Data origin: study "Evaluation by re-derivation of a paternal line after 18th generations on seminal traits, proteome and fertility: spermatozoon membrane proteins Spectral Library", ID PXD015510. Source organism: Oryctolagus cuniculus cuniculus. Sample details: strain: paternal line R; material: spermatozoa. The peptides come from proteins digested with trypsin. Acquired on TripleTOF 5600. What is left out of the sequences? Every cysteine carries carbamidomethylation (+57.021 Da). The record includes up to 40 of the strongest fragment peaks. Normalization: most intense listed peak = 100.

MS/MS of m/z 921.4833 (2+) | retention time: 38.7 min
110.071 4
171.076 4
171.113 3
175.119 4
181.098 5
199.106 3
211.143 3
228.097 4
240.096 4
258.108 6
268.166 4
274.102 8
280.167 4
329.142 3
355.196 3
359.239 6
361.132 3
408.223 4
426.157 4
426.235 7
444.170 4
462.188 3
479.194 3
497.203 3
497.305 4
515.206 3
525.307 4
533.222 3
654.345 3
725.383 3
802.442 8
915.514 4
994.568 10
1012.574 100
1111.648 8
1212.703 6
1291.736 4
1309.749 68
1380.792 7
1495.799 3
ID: TSSADAPTVPLGSAVEALR
Probability: 0.99
Close rivals: nothing close
Formula: C78H132N22O29
Theoretical neutral mass: 1840.9531 Da
Precursor mass error: -0.5 ppm
Bonds covered: 10 of 18
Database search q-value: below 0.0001
Organism: Oryctolagus cuniculus
Observed mass: 1840.952 Da
Residues the ladder does not order: T1-A4, G12-E16, A17-L18
Fragment annotation:
1012.574,y10
1309.749,y13
994.568,y10-H2O
1111.648,y11
802.442,y8
274.102,internal SAD
1380.792,y14
426.235,internal PLGSA
258.108,b3-H2O
1212.703,y12
359.239,y3
181.098,internal PT-H2O
1291.736,y13-H2O
444.170,b5-H2O
525.307,internal PLGSAV
175.119,y1
171.076,b2-H2O
915.514,y9
268.166,internal PLG
533.222,b6
171.113,internal LG
515.206,b6-H2O
1495.799,y15
355.196,internal PLGS
462.188,b5
211.143,internal PL
199.106,internal PT
329.142,b4-H2O